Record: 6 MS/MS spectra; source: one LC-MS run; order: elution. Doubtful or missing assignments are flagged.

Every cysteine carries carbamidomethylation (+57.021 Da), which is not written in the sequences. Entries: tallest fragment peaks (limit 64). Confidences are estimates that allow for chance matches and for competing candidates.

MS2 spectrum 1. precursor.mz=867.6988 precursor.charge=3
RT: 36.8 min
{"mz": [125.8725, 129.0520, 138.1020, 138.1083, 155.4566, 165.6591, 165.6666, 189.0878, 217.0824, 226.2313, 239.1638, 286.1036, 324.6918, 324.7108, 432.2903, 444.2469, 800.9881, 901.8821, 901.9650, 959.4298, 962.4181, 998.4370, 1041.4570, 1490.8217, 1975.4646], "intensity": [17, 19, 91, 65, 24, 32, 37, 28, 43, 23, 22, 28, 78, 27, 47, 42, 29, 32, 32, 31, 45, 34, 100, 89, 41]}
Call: TDSSESASSESESTEKPSESDAPEK
Posterior probability: 60%
Assignments: 189.0878 [a2], 217.0824 [b2], 286.1036 [b3-H2O], 444.2469 [y4], 959.4298 [y9], 962.4181 [y18^2], 1041.4570 [y20^2]

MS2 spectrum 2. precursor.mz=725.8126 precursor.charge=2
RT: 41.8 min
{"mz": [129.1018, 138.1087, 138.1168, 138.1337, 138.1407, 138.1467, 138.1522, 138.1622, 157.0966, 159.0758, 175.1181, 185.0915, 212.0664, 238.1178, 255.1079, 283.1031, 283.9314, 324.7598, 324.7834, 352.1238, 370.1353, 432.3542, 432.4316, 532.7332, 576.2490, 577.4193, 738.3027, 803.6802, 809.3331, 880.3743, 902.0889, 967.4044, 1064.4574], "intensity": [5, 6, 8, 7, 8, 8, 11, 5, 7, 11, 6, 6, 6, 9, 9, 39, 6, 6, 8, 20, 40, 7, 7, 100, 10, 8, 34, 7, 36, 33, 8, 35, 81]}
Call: GNGASPSAACCSGVR
Posterior probability: 99%
Calculated mass: 1449.6089 Da
Bond coverage: 7 of 14
Assignments: 129.1018 [int GV-CO], 157.0966 [int GV], 159.0758 [int AS], 175.1181 [y1], 185.0915 [int SP], 212.0664 [b3-NH3], 283.1031 [b4-NH3], 370.1353 [b5-NH3], 532.7332 [y10^2], 576.2490 [y11^2], 738.3027 [y6], 809.3331 [y7], 880.3743 [y8], 967.4044 [y9], 1064.4574 [y10]

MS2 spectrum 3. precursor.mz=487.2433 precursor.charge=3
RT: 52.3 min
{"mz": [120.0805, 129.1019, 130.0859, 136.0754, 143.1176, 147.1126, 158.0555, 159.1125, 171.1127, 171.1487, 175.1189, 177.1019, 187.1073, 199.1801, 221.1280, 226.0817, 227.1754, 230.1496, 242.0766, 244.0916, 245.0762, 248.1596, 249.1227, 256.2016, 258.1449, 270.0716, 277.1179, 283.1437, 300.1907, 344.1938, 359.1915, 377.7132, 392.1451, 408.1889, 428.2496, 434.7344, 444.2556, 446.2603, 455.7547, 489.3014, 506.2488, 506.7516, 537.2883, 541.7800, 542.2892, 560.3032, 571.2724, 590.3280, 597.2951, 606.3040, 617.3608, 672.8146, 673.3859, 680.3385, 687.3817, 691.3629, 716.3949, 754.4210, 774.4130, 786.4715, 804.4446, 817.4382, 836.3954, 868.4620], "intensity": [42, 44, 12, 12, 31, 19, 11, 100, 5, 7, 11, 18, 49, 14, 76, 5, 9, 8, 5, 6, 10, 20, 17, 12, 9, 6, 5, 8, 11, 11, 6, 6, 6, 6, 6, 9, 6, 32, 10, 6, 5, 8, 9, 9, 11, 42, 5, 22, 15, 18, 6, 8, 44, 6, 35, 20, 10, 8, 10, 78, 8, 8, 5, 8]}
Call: TFEDVNHQLQTK
Posterior probability: 99%
Calculated mass: 1458.7103 Da
Bond coverage: 8 of 11
Assignments: 120.0805 [imm(F)], 129.1019 [y1-H2O], 130.0859 [y1-NH3], 147.1126 [y1], 221.1280 [a2], 230.1496 [y2-H2O], 248.1596 [y2], 249.1227 [b2], 359.1915 [y3-NH3], 377.7132 [y6^2], 392.1451 [int FED], 434.7344 [y7^2], 489.3014 [y4], 541.7800 [y9^2], 597.2951 [y10-H2O^2], 606.3040 [y10^2], 617.3608 [y5], 754.4210 [y6], 868.4620 [y7]

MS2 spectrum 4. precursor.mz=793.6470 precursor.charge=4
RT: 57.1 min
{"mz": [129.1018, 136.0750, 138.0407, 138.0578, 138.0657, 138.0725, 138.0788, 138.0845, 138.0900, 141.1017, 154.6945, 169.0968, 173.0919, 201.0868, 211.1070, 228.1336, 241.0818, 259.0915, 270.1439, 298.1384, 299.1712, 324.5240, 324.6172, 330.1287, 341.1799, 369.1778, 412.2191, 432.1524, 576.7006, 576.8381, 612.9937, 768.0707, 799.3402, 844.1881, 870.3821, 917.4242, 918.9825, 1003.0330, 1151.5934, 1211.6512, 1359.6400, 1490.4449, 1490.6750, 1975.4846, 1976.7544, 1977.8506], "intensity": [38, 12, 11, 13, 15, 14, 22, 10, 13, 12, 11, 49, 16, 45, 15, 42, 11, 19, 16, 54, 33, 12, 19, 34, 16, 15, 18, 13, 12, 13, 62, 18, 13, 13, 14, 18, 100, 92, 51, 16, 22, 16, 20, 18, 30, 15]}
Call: AEEEPTAAAPAEPAPAAEEKPEAAVATKEPAK
Posterior probability: 60%
Assignments: 129.1018 [y1-H2O], 141.1017 [int AP-CO], 169.0968 [int AP], 173.0919 [a2], 201.0868 [b2], 241.0818 [int EE-H2O], 259.0915 [int EE], 270.1439 [int PTA], 298.1384 [int PAE], 330.1287 [b3], 341.1799 [int PTAA], 369.1778 [int APAE], 412.2191 [int PTAAA], 612.9937 [y18^3], 768.0707 [y23^3], 799.3402 [b8], 870.3821 [b9], 918.9825 [y18^2], 1003.0330 [y20^2], 1151.5934 [y23^2], 1211.6512 [y12]

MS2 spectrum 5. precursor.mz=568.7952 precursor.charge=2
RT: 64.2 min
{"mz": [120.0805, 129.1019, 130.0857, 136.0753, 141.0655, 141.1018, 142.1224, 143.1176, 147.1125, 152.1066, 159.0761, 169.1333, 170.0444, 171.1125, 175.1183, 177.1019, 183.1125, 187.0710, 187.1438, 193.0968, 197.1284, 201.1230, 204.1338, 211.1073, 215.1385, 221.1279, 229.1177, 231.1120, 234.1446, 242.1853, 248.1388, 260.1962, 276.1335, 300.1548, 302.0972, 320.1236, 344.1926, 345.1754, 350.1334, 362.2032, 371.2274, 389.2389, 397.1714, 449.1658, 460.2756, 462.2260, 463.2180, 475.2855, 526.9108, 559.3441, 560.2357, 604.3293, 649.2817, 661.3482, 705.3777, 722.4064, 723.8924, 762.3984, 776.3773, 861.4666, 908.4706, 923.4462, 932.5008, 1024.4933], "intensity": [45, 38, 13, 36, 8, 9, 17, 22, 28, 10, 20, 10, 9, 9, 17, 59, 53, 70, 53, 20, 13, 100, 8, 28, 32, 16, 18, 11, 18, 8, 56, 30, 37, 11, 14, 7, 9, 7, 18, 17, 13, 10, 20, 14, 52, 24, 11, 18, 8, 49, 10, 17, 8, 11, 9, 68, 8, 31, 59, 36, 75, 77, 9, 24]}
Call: EVGEYVAEIK
Posterior probability: 99%
Calculated mass: 1135.5761 Da
Bond coverage: 7 of 9
Assignments: 129.1019 [y1-H2O], 130.0857 [y1-NH3], 136.0753 [imm(Y)], 147.1125 [y1], 201.1230 [a2], 211.1073 [b2-H2O], 229.1177 [b2], 242.1853 [y2-H2O], 260.1962 [y2], 300.1548 [int VAE], 350.1334 [int GEY], 371.2274 [y3-H2O], 389.2389 [y3], 397.1714 [b4-H2O], 460.2756 [y4], 463.2180 [int EYVA], 559.3441 [y5], 560.2357 [b5-H2O], 705.3777 [y6-NH3], 722.4064 [y6], 908.4706 [y8]

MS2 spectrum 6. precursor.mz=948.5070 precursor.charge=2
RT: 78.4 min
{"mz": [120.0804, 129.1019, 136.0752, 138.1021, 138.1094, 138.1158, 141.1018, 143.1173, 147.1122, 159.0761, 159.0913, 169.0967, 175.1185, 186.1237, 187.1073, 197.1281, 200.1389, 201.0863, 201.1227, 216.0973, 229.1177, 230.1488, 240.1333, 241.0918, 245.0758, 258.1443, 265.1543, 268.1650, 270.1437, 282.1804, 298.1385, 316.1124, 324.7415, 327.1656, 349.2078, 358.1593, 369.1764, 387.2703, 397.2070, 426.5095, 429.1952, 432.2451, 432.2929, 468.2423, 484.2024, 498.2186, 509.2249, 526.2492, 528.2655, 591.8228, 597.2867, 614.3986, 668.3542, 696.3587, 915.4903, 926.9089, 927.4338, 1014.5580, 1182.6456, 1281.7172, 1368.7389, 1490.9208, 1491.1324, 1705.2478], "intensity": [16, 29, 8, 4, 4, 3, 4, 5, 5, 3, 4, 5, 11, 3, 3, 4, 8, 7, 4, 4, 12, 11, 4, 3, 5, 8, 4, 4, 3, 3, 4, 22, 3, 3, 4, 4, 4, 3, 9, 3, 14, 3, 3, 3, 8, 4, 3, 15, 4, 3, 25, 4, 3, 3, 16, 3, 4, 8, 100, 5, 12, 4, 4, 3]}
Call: LDEAVSVPAVGEDQVLVR
Posterior probability: 99%
Calculated mass: 1895.0000 Da
Bond coverage: 11 of 17
Assignments: 141.1018 [int PA-CO], 169.0967 [int PA], 175.1185 [y1], 187.1073 [int VS], 197.1281 [int VP], 201.0863 [int EA], 201.1227 [a2], 229.1177 [b2], 240.1333 [int AVS-H2O], 245.0758 [int DE], 258.1443 [int AVS], 268.1650 [int VPA], 316.1124 [int DEA], 358.1593 [b3], 387.2703 [y3], 429.1952 [b4], 528.2655 [b5], 591.8228 [y11^2], 597.2867 [b6-H2O], 614.3986 [y5], 696.3587 [b7-H2O], 915.4903 [y8], 1014.5580 [y9], 1182.6456 [y11], 1281.7172 [y12], 1368.7389 [y13]

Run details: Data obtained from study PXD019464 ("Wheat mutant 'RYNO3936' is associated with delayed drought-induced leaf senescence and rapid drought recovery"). This one is from Triticum aestivum. Leaf TCA/acetone protein extraction, reduction, MMTS alkylation, trypsin digestion, C18 stage-tip cleanup, iTRAQ labelling, LC-MS/MS on Orbitrap Fusion. The sample: material: leaf. Cleavage enzyme: trypsin. Acquisition was done on Orbitrap Fusion.